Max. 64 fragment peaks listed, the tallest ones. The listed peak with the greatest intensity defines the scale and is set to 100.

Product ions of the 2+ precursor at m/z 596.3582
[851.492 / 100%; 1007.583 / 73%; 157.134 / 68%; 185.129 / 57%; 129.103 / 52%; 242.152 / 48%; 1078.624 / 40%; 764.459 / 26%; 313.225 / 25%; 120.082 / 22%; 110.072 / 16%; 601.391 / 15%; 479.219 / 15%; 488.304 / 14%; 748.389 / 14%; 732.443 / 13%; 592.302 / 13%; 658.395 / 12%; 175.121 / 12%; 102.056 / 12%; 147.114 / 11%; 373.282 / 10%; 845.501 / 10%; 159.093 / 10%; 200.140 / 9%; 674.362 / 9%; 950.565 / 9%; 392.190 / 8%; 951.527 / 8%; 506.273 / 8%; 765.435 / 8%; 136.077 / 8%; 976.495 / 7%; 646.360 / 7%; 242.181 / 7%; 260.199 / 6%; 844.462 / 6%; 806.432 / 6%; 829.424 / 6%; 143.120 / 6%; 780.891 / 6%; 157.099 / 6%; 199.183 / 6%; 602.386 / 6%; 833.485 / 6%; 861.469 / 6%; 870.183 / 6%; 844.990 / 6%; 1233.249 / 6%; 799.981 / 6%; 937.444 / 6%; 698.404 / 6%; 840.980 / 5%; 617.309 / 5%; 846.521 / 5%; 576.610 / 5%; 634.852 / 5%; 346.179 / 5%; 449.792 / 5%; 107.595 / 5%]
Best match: LAGVSYLDILK - 0.99
Mods: none
Error: +9.0 ppm
Backbone bonds with an ion: 10 of 10
Source protein: Imidazolonepropionase (hutI, A0A8S0X3M5)
Position in protein: 101-111
Taxon: Acididesulfobacillus acetoxydans
Assigned peaks: {"129.103": "y1-H2O", "136.077": "Imm-Y", "147.114": "y1", "157.099": "GV internal", "157.134": "a2", "185.129": "b2", "242.152": "b3", "260.199": "y2", "373.282": "y3", "479.219": "SYLD internal", "488.304": "y4", "601.391": "y5", "764.459": "y6", "833.485": "y7-H2O", "851.492": "y7", "950.565": "y8", "1007.583": "y9", "1078.624": "y10"}

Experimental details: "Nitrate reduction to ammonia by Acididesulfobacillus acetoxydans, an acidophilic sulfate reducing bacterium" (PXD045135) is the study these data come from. Derived from Acididesulfobacillus acetoxydans. Sample details: strain: DSM 29876; material: cells; medium: anoxic basal medium with glycerol and yeast extract; time: mid-exponential phase; treatment: nitrate as electron acceptor (20 mM nitrate). The protease here was trypsin. Spectra were recorded on Orbitrap Exploris 480 using HCD fragmentation.